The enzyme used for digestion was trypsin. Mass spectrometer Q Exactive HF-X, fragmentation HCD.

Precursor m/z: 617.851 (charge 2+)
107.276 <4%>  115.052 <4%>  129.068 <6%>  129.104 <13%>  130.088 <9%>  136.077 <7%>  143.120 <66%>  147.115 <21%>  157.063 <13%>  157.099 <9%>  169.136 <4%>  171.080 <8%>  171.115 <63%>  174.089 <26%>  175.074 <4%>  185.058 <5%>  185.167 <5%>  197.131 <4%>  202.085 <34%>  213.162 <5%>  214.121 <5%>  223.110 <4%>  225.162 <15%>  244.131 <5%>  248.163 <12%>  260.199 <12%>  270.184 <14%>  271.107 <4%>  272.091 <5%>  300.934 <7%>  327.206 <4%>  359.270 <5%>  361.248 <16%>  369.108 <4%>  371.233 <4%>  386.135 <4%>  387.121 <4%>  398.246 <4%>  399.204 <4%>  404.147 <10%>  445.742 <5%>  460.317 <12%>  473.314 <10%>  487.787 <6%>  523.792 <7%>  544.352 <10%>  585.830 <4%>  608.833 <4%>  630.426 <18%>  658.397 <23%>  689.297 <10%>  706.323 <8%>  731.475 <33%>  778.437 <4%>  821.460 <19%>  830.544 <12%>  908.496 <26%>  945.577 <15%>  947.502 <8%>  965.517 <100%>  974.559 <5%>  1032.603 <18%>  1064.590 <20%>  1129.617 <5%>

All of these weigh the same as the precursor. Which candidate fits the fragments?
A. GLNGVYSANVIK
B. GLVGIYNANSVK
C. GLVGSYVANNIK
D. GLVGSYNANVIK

Answer: D

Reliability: 99%
Matched peaks: 129.10 [y1-H2O]; 130.09 [y1-NH3]; 136.08 [imm Y]; 143.12 [a2]; 147.12 [y1]; 157.10 [int. VG]; 171.12 [b2]; 185.17 [int. LV-CO]; 213.16 [int. LV]; 214.12 [int. NV]; 244.13 [int. VGS]; 260.20 [y2]; 270.18 [b3]; 327.21 [b4]; 359.27 [y3]; 398.25 [int. ANVI]; 399.20 [int. NANV]; 445.74 [y8-H2O²⁺]; 473.31 [y4]; 523.79 [y10-H2O²⁺]; 544.35 [y5]; 658.40 [y6]; 821.46 [y7]; 908.50 [y8]; 947.50 [y9-H2O]; 965.52 [y9]; 1064.59 [y10]